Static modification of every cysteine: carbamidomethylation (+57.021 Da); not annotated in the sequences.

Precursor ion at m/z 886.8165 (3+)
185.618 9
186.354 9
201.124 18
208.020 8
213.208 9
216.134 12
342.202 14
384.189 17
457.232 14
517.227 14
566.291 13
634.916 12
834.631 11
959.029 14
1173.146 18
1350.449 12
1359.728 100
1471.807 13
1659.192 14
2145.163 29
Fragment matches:
566.291,y5
1359.728,y12
201.124,b2 +LS
216.134,y2-H2O
384.189,b4-H2O
342.202,int. IDI
457.232,int. DILD
Best candidate: LSNSIDILDLSKPDLQNLLANFSK
Estimated probability: 60%
Other contenders: another sequence or form (40%)

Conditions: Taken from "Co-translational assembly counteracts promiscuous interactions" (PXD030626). In terms of species, the sample is from Saccharomyces cerevisiae. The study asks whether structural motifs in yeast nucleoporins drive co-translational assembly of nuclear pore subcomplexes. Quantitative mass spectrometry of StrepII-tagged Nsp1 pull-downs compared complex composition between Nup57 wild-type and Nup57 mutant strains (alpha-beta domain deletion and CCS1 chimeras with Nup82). The sample: material: affinity pull-down eluate. The protease here was trypsin. Instrument = Orbitrap Fusion Lumos. The software merged each recognised isotope cluster into one peak at charge 1.